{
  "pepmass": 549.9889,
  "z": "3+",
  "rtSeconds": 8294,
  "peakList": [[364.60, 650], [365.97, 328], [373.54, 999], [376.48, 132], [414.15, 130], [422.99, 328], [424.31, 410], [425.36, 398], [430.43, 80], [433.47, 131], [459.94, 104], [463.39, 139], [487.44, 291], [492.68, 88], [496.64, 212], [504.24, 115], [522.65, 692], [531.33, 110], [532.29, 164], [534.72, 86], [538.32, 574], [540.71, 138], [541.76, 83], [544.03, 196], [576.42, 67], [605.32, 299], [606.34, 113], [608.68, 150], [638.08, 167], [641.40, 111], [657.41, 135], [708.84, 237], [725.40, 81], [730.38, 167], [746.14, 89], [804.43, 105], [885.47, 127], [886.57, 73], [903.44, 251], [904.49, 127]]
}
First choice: LTLDTIFVPNTGK(tmt)
Probability: 99%
Mods: a TMT 6/10/11-plex tag on K13
Molecular formula: C73[13C]4H127N16[15N]O22
Calculated monoisotopic mass: 1646.9446 Da
Precursor error: +0.2 ppm
Backbone bonds with an ion: 5 of 12
Measured neutral mass: 1646.945 Da
Residues whose order the peaks leave open: L1-I6, P9-T11
What each peak is:
373.54  y5++
422.99  y6++
903.44  b8
496.64  y7++
608.68  b11++
657.41  b6
376.48  y1
433.47  y2
904.49  b8 isotope
804.43  b7

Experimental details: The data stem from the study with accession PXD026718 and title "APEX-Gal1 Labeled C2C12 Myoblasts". The sample originates from Mus musculus. Experimental condition: strain: C2C12; material: myoblast cells; treatment: APEX-galectin-1 proximity labeling; extract: streptavidin enrichment of biotinylated proteins. Proteins were proteolysed with trypsin. Mass spectrometer: Orbitrap Fusion. Fragmentation method: CID. Low-resolution MS/MS; allow 0.5 m/z on fragment masses.